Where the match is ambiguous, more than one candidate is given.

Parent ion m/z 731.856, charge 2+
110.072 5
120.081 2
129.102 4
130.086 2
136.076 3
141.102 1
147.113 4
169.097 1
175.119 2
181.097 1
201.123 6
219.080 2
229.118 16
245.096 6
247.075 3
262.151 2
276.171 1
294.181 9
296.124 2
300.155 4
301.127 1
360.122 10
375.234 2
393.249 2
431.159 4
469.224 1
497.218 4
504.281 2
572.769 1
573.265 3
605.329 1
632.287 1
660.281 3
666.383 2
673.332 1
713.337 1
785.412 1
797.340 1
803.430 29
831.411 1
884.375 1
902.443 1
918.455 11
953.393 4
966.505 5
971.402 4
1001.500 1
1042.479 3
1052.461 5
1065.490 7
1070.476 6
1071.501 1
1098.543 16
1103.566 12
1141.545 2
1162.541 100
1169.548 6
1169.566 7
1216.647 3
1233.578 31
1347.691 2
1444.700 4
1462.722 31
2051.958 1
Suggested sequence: DMIHYHSSVVFK - 99%
PTMs: none | Molecular formula: C67H99N17O18S | Theoretical neutral mass: 1461.7075 Da | Backbone bonds with an ion: 11 of 11 | Stretches of unproven order: none
Peak assignments: y1 147.113 | y2 294.181 | y3 393.249 | y6 666.383 | y8 966.505 | y9 1103.566 | y10 1216.647 | y11 1347.691 | b2 247.075 | b4 497.218 | b5 660.281 | b6 797.340 | b7 884.375 | b8 971.402 | b9 1070.476 | b10 1169.548 | y1-H2O 129.102 | y1-NH3 130.086 | y2-H2O 276.171 | b8-H2O 953.393 | b9-H2O 1052.461 | a2 219.080 | a4 469.224 | a5 632.287 | a9 1042.479 | a10 1141.545 | p 1462.722 | immonium H 110.072 | immonium F 120.081 | immonium Y 136.076

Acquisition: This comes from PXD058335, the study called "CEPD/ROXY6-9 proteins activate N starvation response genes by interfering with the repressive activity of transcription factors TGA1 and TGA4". Taxon: Arabidopsis thaliana. Sample details: strain: Col-0; material: root; treatment: biotin 150 µM, 1 h; extract: streptavidin pull-down of biotinylated proteins. For digestion, trypsin was used. MS used: Q Exactive HF. Fragment m/z values are singly charged equivalents where a charge could be assigned, and as recorded otherwise.